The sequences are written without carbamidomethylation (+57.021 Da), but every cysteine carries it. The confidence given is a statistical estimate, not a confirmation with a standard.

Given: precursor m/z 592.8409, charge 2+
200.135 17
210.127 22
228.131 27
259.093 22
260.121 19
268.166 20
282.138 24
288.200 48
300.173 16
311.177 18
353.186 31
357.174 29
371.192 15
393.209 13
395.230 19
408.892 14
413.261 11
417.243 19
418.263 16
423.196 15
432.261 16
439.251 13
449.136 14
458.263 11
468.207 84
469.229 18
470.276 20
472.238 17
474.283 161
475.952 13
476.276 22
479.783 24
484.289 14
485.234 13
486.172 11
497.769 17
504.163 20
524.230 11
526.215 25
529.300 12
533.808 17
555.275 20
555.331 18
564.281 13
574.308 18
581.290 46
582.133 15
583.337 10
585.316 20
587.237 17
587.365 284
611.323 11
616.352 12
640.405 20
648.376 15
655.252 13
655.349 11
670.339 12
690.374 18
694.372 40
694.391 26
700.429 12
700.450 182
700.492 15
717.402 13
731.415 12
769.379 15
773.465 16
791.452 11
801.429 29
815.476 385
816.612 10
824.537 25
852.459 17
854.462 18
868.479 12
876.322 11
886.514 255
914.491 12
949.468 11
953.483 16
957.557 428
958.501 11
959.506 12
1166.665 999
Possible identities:
1. QVAADLLWIR [high, 99%]
Molecular formula: C55H89N15O14
Error: -3.5 ppm
Share of listed intensity explained: 50%
Cleavages seen: 7 of 9
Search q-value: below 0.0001
Measured neutral mass: 1183.667 Da
Order not fixed by the main ion series: Q1-V2, I9-R10
Matched peaks: 288.200: y2 | 474.283: y3 | 587.365: y4 | 700.450: y5 | 815.476: y6 | 886.514: y7 | 957.557: y8 | 228.131: b2 | 485.234: b5 | 470.276: y8-H2O++ | 210.127: b2-H2O | 353.186: b4-NH3 | 468.207: b5-NH3 | 581.290: b6-NH3 | 694.372: b7-NH3 | 357.174: VAAD internal | 371.192: AADL internal

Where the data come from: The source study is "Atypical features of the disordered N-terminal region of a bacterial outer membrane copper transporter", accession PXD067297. The sample under study is from Caulobacter vibrioides NA1000. The sample: strain: NA1000; medium: PYE. The sample was digested using trypsin. Recorded on timsTOF Pro.